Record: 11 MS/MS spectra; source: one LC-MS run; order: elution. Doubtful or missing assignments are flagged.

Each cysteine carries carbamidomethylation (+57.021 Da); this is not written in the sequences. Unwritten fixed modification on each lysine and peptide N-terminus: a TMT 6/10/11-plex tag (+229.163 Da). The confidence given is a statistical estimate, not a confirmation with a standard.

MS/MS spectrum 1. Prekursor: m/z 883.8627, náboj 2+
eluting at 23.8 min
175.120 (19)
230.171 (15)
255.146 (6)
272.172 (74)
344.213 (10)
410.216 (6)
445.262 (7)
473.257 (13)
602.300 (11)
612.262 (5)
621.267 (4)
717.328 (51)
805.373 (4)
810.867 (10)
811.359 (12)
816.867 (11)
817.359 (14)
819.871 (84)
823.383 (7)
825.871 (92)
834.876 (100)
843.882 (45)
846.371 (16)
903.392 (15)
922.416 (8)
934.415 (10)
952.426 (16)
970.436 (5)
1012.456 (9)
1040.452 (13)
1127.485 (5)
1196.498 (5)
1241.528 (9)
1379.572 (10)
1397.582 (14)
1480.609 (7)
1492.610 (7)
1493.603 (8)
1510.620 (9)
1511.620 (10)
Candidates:
  NEEDEGHSNSS(ph)PR - good
Precursor mass error: +0.1 ppm
Fragment matches: 175.12 = y1, 230.17 = intact tag, 255.15 = y2-NH3, 272.17 = y2, 344.21 = b1, 445.26 = a2, 473.26 = b2, 602.30 = b3, 612.26 = b9-H2O²⁺, 621.27 = b9²⁺, 717.33 = b4, 823.38 = y8-H3PO4, 834.88 = precursor-H3PO4²⁺, 846.37 = b5, 903.39 = b6, 952.43 = y9-H3PO4, 1012.46 = a7, 1040.45 = b7, 1127.49 = b8, 1196.50 = y11-H3PO4, 1241.53 = b9, 1397.58 = b11-H3PO4

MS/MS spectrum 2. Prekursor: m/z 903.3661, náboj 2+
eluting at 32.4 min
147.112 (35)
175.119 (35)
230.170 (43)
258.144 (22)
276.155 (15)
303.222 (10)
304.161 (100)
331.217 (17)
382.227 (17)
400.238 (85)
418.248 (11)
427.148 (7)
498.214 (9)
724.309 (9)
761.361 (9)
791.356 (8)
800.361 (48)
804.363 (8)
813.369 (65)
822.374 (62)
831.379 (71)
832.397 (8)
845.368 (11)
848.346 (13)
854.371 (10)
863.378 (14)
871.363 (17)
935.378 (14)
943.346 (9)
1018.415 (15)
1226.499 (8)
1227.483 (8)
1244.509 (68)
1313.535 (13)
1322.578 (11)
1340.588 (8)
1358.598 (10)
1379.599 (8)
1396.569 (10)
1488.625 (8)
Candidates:
  TS(ph)PEM(ox)SNSNNDER - firm
Precursor mass error: +2.1 ppm
Fragment matches: 175.12 = y1, 230.17 = intact tag, 303.22 = a1, 304.16 = y2, 331.22 = b1, 400.24 = b2-H3PO4, 498.21 = b2, 724.31 = b4, 848.35 = y7, 854.37 = precursor-H3PO4²⁺, 871.36 = precursor-CH4SO²⁺, 935.38 = y8, 1018.42 = y9-CH4SO, 1244.51 = y11-CH4SO

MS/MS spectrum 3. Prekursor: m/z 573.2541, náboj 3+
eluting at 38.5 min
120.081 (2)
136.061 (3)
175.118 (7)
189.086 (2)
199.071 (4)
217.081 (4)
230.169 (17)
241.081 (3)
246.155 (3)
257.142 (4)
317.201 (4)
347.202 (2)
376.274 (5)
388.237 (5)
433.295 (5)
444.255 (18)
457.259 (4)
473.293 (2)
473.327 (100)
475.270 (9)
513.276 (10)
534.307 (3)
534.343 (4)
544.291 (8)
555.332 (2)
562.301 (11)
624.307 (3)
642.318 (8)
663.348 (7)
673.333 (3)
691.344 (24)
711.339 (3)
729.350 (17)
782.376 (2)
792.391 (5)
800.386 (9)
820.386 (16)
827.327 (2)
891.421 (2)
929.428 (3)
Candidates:
  SASSEEASES(ph)PTAR - firm
Precursor mass error: -0.1 ppm
Fragment matches: 175.12 = y1, 189.09 = SE-CO internal, 199.07 = SE-H2O internal, 217.08 = SE internal, 230.17 = intact tag, 246.16 = y2, 257.14 = y5-H3PO4²⁺, 317.20 = b1, 347.20 = y3, 388.24 = b2, 444.26 = y4, 457.26 = b3-H2O, 475.27 = b3, 513.28 = y5-H3PO4, 534.31 = a4, 544.29 = b4-H2O, 562.30 = b4, 642.32 = y6-H3PO4, 663.35 = a5, 673.33 = b5-H2O, 691.34 = b5, 729.35 = y7-H3PO4, 792.39 = a6, 800.39 = y8-H3PO4, 820.39 = b6, 827.33 = y7, 891.42 = b7, 929.43 = y9-H3PO4

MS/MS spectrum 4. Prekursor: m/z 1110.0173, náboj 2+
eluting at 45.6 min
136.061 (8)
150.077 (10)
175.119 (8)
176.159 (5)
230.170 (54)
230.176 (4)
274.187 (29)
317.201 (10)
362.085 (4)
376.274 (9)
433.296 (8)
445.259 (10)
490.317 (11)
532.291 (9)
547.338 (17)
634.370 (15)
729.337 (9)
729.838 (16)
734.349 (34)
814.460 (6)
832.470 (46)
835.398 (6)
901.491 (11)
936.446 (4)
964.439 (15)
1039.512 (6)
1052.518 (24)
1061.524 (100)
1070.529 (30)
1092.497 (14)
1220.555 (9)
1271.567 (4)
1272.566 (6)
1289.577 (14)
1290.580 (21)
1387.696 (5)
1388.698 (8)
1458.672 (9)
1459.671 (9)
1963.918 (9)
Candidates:
  SQSSDTEQQS(ph)PTSGGGK - firm
Precursor mass error: +2.0 ppm
Fragment matches: 230.17 = intact tag, 317.20 = b1, 376.27 = y1, 433.30 = y2, 445.26 = b2, 490.32 = y3, 532.29 = b3, 547.34 = y4, 634.37 = y5, 734.35 = b5, 814.46 = y7-H2O, 832.47 = y7, 835.40 = b6, 901.49 = y8-H3PO4, 936.45 = a7, 964.44 = b7, 1092.50 = b8, 1220.56 = b9, 1289.58 = b10-H3PO4, 1290.58 = b10-H3PO4 iso1, 1387.70 = y12-H3PO4, 1388.70 = y12-H3PO4 iso1

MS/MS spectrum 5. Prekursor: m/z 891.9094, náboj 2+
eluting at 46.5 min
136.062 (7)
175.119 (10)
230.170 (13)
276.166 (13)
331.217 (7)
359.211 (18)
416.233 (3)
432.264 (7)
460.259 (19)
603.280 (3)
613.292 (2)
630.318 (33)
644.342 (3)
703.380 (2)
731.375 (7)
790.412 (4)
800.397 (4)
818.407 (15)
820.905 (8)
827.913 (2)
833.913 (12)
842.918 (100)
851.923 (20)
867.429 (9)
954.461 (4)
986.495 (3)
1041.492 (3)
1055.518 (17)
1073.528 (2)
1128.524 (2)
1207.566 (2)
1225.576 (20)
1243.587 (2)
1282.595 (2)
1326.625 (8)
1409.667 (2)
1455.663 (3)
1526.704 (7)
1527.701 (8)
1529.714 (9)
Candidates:
  ETPSSSPAS(ph)PQETR - firm
Precursor mass error: +0.4 ppm
Fragment matches: 175.12 = y1, 230.17 = intact tag, 276.17 = y2, 331.22 = a1, 359.21 = b1, 432.26 = a2, 460.26 = b2, 613.29 = y5-NH3, 630.32 = y5, 644.34 = b4, 703.38 = a5, 731.38 = b5, 790.41 = a6, 800.40 = b6-H2O, 818.41 = b6, 842.92 = precursor-H3PO4²⁺, 867.43 = y8-H3PO4, 954.46 = y9-H3PO4, 986.50 = b8, 1041.49 = y10-H3PO4, 1055.52 = b9-H3PO4, 1128.52 = y11-H3PO4, 1225.58 = y12-H3PO4, 1326.63 = y13-H3PO4, 1409.67 = b12-H3PO4

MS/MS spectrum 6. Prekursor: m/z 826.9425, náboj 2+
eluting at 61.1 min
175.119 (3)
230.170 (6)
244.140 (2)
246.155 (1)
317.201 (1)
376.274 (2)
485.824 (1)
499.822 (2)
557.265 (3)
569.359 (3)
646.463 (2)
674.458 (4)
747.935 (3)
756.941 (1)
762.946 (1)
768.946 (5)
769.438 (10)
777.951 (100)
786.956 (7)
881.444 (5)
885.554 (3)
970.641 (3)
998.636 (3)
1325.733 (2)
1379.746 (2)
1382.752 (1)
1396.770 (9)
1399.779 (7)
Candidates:
  SKPNLPSES(ph)R - good
  SKPNLPS(ph)ESR - speculative
Precursor mass error: +0.3 ppm
Fragment matches for the first candidate: 175.12 = y1, 230.17 = intact tag, 244.14 = y2-H3PO4, 317.20 = b1, 499.82 = b5²⁺, 557.27 = y5-H3PO4, 569.36 = KPN internal, 646.46 = a2, 674.46 = b2, 777.95 = precursor-H3PO4²⁺, 881.44 = y8-H3PO4, 885.55 = b4, 970.64 = a5, 998.64 = b5

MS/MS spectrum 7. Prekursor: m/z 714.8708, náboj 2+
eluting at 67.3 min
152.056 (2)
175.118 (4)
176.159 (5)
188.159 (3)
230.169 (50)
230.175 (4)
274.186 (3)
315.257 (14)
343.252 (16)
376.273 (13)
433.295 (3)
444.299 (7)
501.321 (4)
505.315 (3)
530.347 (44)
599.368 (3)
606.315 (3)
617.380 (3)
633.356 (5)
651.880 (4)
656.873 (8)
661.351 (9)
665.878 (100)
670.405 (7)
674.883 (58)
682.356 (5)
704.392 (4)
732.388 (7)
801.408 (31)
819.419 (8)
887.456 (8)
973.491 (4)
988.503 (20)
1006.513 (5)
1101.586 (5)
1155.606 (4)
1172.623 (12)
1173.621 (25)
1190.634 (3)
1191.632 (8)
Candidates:
  ITGCAS(ph)PGK - firm
Precursor mass error: +1.5 ppm
Fragment matches: 230.17 = intact tag, 315.26 = a1, 343.25 = b1, 376.27 = y1, 433.30 = y2, 444.30 = b2, 501.32 = b3, 530.35 = y3, 599.37 = y4-H3PO4, 633.36 = a4, 661.35 = b4, 665.88 = precursor-H3PO4²⁺, 670.41 = y5-H3PO4, 704.39 = a5, 732.39 = b5, 801.41 = b6-H3PO4, 887.46 = y7-H3PO4, 988.50 = y8-H3PO4

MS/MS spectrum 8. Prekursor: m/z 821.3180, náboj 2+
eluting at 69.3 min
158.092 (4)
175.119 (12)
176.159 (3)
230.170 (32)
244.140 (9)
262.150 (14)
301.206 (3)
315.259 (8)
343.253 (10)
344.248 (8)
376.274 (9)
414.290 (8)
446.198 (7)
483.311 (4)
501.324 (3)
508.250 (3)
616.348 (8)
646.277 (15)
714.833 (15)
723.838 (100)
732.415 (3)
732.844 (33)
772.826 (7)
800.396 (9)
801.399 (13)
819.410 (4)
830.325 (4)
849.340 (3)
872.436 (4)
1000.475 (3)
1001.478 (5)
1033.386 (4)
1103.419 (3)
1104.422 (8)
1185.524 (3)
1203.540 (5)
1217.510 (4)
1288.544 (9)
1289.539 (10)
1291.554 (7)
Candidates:
  LASDS(ph)DAES(ph)DSR - good
  LASDS(ph)DAESDS(ph)R - speculative
Precursor mass error: +2.6 ppm
Fragment matches for the first candidate: 158.09 = y1-NH3, 175.12 = y1, 230.17 = intact tag, 244.14 = y2-H2O, 262.15 = y2, 315.26 = a1, 343.25 = b1, 414.29 = b2, 446.20 = y4-H3PO4, 483.31 = b3-H2O, 501.32 = b3, 616.35 = b4, 646.28 = y6-H3PO4, 800.40 = b6-H3PO4, 1000.48 = b8-H3PO4

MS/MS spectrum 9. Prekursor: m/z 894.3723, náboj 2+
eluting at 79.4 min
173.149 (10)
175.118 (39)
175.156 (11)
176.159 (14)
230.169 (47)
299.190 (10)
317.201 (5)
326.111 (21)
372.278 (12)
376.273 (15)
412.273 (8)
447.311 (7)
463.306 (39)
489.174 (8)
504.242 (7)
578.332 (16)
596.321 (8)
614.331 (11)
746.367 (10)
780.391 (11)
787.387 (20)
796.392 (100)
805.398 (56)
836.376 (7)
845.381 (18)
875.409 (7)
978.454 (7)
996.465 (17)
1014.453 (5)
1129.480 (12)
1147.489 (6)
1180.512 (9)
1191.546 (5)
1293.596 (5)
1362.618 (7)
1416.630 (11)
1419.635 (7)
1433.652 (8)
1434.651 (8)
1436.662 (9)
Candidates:
  S(ph)LSDS(ph)ESDDSK - tentative
  S(ph)LS(ph)DSESDDSK - tentative
Fragment matches for the first candidate: 230.17 = intact tag, 376.27 = y1, 412.27 = b2-H3PO4, 463.31 = y2, 578.33 = y3, 614.33 = b4-H3PO4, 780.39 = y5, 845.38 = precursor-H3PO4²⁺, 978.45 = y7-H3PO4, 1180.51 = y9-H3PO4, 1293.60 = y10-H3PO4

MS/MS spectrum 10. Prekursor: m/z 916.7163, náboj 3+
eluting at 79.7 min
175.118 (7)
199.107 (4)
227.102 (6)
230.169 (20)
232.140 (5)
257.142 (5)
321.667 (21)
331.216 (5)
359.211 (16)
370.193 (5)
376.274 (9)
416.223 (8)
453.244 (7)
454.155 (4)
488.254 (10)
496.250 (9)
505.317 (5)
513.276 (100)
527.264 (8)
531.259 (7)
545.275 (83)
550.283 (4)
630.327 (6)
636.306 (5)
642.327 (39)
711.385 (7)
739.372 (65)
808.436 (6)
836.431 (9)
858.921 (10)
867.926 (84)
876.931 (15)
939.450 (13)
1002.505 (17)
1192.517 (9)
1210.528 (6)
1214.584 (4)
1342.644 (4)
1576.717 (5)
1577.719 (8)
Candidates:
  EEGPPPPS(ph)PDGASS(ph)DAEPEPPSGR - fair
  EEGPPPPS(ph)PDGAS(ph)SDAEPEPPSGR - speculative
Fragment matches for the first candidate: 175.12 = y1, 199.11 = EP-CO internal, 227.10 = EP internal, 230.17 = intact tag, 232.14 = y2, 257.14 = y5²⁺, 331.22 = a1, 359.21 = b1, 416.22 = y4, 488.25 = b2, 496.25 = y5-NH3, 513.28 = y5, 527.26 = b3-H2O, 545.28 = b3, 642.33 = b4, 808.44 = a6, 836.43 = b6, 939.45 = y9, 1002.51 = b8-H3PO4, 1210.53 = y12-H3PO4, 1214.58 = b10-H3PO4, 1342.64 = b12-H3PO4

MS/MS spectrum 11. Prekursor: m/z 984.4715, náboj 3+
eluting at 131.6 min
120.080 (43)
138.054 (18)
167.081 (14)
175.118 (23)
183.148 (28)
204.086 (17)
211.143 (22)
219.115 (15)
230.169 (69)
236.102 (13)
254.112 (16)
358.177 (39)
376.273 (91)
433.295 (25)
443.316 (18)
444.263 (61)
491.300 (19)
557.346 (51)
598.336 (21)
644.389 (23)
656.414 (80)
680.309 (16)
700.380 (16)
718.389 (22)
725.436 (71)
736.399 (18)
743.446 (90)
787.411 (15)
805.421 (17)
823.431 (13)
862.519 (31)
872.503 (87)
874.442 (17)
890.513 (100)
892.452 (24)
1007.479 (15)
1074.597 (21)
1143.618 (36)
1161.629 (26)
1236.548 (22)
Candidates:
  VDLVSFPSSPIM(ox)VDNDS(ph)SGTSDK - tentative
  VDLVSFPSSPIM(ox)VDNDSS(ph)GTSDK - speculative
  VDLVSFPSSPIM(ox)VDNDSSGTS(ph)DK - speculative
Fragment matches for the first candidate: 120.08 = immonium F, 183.15 = PI-CO internal, 211.14 = PI internal, 230.17 = intact tag, 358.18 = PIM(ox) internal, 376.27 = y1, 444.26 = b2, 491.30 = y2, 557.35 = b3, 656.41 = b4, 718.39 = y5-H2O, 725.44 = b5-H2O, 736.40 = y5, 743.45 = b5, 805.42 = y6-H2O, 823.43 = y6, 862.52 = a6, 872.50 = b6-H2O, 890.51 = b6, 892.45 = y7-H3PO4, 1007.48 = y8-H3PO4, 1074.60 = b8, 1143.62 = b9-H2O, 1161.63 = b9, 1236.55 = y10-H3PO4

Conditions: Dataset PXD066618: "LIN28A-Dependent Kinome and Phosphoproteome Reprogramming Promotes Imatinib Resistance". Source organism: Homo sapiens. The study compares the proteome and phosphoproteome of the K562 chronic myeloid leukemia cell line with an imatinib-resistant derivative (ImR), cultured with or without imatinib, to find mediators of tyrosine kinase inhibitor resistance. Further TMT plexes compare ImR cells with LIN28A shRNA knockdown against scrambled control, and K562 cells overexpressing LIN28A against empty vector. Each run is a high-pH fraction of one multiplexed TMT-11plex pool, so conditions are mixed within each run. Conditions of this sample: material: cells; medium: IMDM with GlutaMAX and 10% fetal bovine serum; extract: pSer/pThr phosphopeptides (Ti4+-IMAC). Proteins were cut into peptides with trypsin. Recorded with HCD fragmentation (instrument: Q Exactive Plus).